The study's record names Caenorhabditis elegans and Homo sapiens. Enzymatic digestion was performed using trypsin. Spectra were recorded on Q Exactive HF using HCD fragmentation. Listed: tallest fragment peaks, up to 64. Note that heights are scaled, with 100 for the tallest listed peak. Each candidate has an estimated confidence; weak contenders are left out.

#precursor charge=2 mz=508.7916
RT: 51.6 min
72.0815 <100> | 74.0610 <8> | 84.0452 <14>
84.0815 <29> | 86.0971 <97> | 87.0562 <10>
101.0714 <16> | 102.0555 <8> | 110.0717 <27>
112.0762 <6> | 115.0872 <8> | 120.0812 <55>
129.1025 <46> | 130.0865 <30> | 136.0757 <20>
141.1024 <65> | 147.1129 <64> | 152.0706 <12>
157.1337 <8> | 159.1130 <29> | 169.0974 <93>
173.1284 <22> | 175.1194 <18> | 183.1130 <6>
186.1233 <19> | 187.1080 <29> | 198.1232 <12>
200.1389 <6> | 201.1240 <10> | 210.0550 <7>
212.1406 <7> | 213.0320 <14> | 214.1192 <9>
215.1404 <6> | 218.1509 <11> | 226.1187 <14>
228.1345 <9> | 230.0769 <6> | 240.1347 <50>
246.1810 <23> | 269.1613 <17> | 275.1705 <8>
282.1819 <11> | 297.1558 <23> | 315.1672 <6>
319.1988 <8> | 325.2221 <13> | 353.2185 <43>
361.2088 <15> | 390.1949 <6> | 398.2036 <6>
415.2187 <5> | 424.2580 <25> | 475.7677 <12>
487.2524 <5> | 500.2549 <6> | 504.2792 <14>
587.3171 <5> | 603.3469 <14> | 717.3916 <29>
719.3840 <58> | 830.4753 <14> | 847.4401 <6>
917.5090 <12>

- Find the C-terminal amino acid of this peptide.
  That is lysine (K).

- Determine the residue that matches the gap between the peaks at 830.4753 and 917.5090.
  Difference 87.0337, in line with serine (S) (residue mass 87.0320).

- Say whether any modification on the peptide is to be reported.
  No modifications to list.

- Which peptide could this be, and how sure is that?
  VSLNVNATAK
Estimated confidence: 0.99

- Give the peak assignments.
  72.0815 V immonium, 74.0610 T immonium, 84.0815 K-17 immonium, 86.0971 L/I immonium, 87.0562 N immonium, 129.1025 y1-18, 130.0865 y1-17, 147.1129 y1, 159.1130 a2, 169.0974 b2-18, 186.1233 int NV-28, 187.1080 b2, 200.1389 y2-18, 201.1240 y2-17, 214.1192 int NV, 218.1509 y2, 228.1345 int LN, 282.1819 b3-18, 297.1558 int SLN-18, 315.1672 int SLN, 319.1988 y3, 487.2524 y5-17, 504.2792 y5, 603.3469 y6, 717.3916 y7, 830.4753 y8, 917.5090 y9

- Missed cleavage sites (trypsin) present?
  No missed sites.

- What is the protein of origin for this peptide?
  Centromere/kinetochore protein zw10 homolog (czw-1, Q19642, Caenorhabditis elegans), residues 35 to 44.

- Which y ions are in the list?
  y1, y2, y3, y5, y6, y7, y8 and y9.